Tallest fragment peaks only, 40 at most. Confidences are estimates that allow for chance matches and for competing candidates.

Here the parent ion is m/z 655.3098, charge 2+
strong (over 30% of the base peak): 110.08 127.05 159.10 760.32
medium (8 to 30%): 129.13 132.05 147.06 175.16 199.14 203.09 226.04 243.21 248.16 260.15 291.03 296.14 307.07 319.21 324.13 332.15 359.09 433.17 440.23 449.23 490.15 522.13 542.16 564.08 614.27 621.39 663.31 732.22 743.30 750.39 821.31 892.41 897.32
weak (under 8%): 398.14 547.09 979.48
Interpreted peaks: 147.06 (y1), 248.16 (y2), 621.39 (y5), 750.39 (y6), 821.31 (y7), 892.41 (y8), 979.48 (y9), 203.09 (b2), 260.15 (b3), 129.13 (y1-H2O), 359.09 (y3-H2O), 542.16 (b7-H2O), 175.16 (a2), 490.15 (y4 or y9(2+))
Candidates:
* AMGASAAEMIETK | 99%
PTMs: none
Molecular formula: C53H92N14O20S2
Share of listed intensity explained: 30%
Bonds covered: 9 of 12
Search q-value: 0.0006
Precursor neutral mass: 1308.605 Da

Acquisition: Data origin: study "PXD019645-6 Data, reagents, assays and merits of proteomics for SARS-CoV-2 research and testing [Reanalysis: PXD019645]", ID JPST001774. Peptides were produced with trypsin as the protease. Instrument | Orbitrap Fusion Lumos. Fragments were measured at unit resolution, so match them within 0.5 m/z.